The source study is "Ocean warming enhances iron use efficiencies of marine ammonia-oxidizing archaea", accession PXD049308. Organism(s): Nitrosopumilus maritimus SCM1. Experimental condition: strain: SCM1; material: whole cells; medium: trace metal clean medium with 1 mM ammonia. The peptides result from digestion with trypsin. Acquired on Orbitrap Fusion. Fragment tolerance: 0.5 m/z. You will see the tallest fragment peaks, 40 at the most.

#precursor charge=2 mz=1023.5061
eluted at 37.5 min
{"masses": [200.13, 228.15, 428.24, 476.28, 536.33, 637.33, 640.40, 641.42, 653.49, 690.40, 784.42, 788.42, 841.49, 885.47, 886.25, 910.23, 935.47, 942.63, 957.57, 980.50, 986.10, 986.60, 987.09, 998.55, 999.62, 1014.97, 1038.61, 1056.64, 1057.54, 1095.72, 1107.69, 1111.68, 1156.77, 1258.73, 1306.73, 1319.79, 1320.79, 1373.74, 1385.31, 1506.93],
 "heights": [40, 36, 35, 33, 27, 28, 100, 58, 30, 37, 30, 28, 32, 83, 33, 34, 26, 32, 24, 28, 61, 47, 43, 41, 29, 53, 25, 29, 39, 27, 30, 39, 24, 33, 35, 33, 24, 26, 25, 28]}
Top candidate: NIDSDKDFLITFTSGSTGK (confidence 0.99)
PTMs: none
Monoisotopic mass: 2044.9953 Da
Backbone bonds with an ion: 9 of 18
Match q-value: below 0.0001
Protein: AMP-dependent synthetase and ligase (Nmar_0141, A9A1S0)
Neutral mass: 2044.998 Da
Explained peaks:
200.13  a2
228.15  b2
536.33  y6
637.33  y7
784.42  y8
788.42  b7
885.47  y9
910.23  y17++
935.47  b8
957.57  y18-H2O++
980.50  y10-H2O
998.55  y10
999.62  y10 isotope
1014.97  p-H2O++
1111.68  y11
1258.73  y12
1373.74  y13